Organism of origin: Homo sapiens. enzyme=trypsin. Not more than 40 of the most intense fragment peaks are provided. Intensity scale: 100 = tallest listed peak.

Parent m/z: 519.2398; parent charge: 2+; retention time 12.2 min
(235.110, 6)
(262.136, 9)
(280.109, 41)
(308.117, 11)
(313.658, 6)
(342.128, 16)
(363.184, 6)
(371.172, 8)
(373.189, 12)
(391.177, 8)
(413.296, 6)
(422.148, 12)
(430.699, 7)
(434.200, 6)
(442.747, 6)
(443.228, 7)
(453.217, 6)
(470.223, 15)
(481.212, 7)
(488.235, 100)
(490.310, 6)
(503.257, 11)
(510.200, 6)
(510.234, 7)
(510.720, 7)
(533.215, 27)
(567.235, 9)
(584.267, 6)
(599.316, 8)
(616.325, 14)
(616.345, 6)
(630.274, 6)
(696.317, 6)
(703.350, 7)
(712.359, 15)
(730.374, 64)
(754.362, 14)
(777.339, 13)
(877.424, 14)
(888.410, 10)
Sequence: C(+57.02)FNKPEDK, 99%
Chemical formula: C44H68N12O15S
Calculated monoisotopic mass: 1036.4648 Da
Error: +0.3 ppm
Bonds covered: 6 of 7
Protein match: Ubiquitin-ribosomal protein eS31 fusion protein (RPS27A, P62979)
Position in protein: 149-156
Species: Homo sapiens
Observed mass: 1036.465 Da
What each peak is:
- y2, 262.136
- a2, 280.109
- int PED, 342.128
- y3, 391.177
- b3, 422.148
- y4-H2O, 470.223
- y4, 488.235
- prec-H2O++, 510.234
- prec-NH3++, 510.720
- b4-NH3, 533.215
- y5, 616.325
- b5-NH3, 630.274
- y6-H2O, 712.359
- y6, 730.374
- y7, 877.424